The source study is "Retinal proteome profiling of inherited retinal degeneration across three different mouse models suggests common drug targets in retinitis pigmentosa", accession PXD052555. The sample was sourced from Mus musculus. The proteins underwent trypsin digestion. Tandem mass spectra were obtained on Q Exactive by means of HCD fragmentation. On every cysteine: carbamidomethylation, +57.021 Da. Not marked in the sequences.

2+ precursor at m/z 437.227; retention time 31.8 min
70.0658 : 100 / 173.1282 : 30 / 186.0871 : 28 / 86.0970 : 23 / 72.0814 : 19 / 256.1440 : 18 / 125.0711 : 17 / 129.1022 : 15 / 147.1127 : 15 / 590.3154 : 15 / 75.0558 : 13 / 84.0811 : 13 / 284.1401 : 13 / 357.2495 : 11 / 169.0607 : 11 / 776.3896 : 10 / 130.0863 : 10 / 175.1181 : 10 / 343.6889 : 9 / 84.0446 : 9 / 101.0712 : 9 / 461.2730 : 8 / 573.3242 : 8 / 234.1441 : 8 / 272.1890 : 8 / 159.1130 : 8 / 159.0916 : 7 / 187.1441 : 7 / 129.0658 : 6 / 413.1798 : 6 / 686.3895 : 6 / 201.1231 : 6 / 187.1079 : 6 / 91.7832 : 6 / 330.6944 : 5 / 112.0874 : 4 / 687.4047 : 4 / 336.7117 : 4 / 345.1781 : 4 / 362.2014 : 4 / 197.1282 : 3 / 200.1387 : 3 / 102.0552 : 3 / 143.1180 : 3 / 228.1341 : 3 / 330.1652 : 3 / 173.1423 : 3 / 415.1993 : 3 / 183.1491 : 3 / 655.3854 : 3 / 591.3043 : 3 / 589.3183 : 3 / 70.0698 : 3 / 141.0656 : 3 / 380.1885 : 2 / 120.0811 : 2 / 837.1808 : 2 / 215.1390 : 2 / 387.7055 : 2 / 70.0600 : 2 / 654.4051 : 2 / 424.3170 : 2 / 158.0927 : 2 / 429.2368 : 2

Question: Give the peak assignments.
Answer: y_1+ +K (147.1127), y_2+ +S (234.1441), y_3+ +Q (362.2014), y_4+ +V (461.2730), y_5+ +E (590.3154), y_6+ +W (776.3896), b_2+ +PW (284.1401), b_3+ +E (413.1798), y_1-H2O+ (129.1022), y_1-NH3+ (130.0863), y_3-NH3+ (345.1781), y_6-NH3++ (380.1885), a_2+ (256.1440), VQ-CO internal (200.1387), VQ internal (228.1341), WEV internal (415.1993), imm(P) (70.0658), imm(V) (72.0814), imm(E-H2O) (84.0446), imm(K-NH3) (84.0811), imm(Q) (101.0712), imm(E) (102.0552), imm(W) (159.0916)

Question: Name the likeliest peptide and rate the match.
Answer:
1) PWEVQSK 0.99

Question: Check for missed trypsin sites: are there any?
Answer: No missed sites.

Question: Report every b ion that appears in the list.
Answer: b2 and b3.

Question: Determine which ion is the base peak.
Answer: The ion imm(P) gives the peak at m/z 70.0658; it corresponds to the immonium ion of proline.